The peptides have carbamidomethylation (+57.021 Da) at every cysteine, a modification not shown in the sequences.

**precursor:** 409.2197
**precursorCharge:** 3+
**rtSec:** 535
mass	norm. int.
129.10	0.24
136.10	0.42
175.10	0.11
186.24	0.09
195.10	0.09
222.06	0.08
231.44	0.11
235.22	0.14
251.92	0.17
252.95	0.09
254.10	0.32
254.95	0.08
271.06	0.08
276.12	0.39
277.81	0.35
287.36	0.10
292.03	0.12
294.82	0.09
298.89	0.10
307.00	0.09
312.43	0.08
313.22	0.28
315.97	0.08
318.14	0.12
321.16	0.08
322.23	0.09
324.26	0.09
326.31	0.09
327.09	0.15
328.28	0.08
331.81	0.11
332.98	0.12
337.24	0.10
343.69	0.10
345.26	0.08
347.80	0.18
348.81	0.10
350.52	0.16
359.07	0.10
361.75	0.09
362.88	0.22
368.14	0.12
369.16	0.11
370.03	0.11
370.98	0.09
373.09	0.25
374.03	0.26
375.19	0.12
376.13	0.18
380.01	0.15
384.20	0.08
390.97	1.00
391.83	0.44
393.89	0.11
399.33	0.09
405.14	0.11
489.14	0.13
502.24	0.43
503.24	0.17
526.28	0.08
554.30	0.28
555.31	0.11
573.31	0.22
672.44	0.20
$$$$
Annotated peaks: 502.24 y4, 136.10 Imm-Y, 276.12 y2, 277.81 b4++, 254.10 b2, 554.30 b4, 129.10 a1, 362.88 b6++, 573.31 y5, 672.44 y6, 503.24 y4 iso1, 175.10 y1, 405.14 y3, 555.31 b4 iso1, 287.36 y5++
Best hit: RPHYVAPETR, probability 0.99
Modified residues: none
Elemental formula: C54H84N18O15
Monoisotopic mass: 1224.6364 Da
Mass error: +0.7 ppm
Explained intensity: 35%
Protein's organism: Methylorubrum extorquens
Stretches of unproven order: R1-P2, H3-Y4

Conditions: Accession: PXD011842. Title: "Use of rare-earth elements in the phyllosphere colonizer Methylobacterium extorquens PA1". organism=Methylorubrum extorquens PA1. Experimental condition: strain: PA1; material: bacterial cells. Protease for the digest: trypsin. The instrument was Orbitrap Fusion, and the fragmentation method was HCD. Fragment m/z values are accurate only to about 0.5.